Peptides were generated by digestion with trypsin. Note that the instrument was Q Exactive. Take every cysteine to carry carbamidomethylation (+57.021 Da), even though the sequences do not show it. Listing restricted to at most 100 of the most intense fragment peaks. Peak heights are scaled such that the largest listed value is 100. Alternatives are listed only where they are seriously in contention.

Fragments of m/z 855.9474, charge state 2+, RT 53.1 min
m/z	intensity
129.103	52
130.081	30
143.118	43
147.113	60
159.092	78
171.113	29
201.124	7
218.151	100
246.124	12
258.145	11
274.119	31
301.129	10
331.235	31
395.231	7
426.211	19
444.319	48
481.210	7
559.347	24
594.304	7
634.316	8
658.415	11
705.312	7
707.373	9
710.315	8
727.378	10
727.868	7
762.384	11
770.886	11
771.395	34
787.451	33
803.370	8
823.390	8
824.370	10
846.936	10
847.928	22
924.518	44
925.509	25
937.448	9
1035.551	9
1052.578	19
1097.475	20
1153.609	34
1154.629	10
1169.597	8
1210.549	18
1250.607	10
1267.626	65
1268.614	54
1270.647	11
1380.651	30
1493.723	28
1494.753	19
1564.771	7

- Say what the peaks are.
  y1-18: 129.103
a2: 143.118
y1: 147.113
W immonium: 159.092
b2: 171.113
y2-17: 201.124
y2: 218.151
internal SW-28: 246.124
b3: 258.145
internal SW: 274.119
internal WN: 301.129
y3: 331.235
b4-18: 426.211
y4: 444.319
y5: 559.347
y6: 658.415
y12^2: 727.378
y13-17^2: 762.384
y13^2: 770.886
y7: 787.451
precursor-18^2: 846.936
y8: 924.518
y9-17: 1035.551
y9: 1052.578
b12: 1380.651
b14: 1564.771

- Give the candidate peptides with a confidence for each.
  GISWNTQHEVDLLAK
Match confidence: 99%

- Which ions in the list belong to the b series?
  b2, b3, b12 and b14.